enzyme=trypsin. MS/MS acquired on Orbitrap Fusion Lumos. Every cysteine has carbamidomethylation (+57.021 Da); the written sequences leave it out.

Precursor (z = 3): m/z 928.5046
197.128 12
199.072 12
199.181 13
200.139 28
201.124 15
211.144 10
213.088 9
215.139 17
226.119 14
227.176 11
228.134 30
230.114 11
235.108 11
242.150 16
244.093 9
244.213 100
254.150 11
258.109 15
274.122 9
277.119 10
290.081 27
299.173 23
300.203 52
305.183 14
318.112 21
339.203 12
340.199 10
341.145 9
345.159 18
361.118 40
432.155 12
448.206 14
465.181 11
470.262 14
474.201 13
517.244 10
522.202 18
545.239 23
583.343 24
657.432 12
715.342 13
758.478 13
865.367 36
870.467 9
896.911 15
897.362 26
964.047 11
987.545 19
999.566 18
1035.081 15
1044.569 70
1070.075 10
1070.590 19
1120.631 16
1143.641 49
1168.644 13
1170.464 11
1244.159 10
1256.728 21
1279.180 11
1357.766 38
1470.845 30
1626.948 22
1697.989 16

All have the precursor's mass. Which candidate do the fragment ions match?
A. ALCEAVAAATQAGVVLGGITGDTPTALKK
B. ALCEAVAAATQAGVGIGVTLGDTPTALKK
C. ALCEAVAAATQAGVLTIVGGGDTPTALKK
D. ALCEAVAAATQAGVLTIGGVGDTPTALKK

Choice C, ALCEAVAAATQAGVLTIVGGGDTPTALKK.

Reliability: secure
Labelled peaks:
  657.432 y6
  758.478 y7
  987.545 y10
  1044.569 y11
  1143.641 y12
  1256.728 y13
  1357.766 y14
  1470.845 y15
  1626.948 y17
  1697.989 y18
  964.047 y20++
  999.566 y21++
  1035.081 y22++
  1070.590 y23++
  345.159 b3
  474.201 b4
  545.239 b5
  715.342 b7
  517.244 a5
  228.134 int. AGV
  242.150 int. AVA
  361.118 int. CEA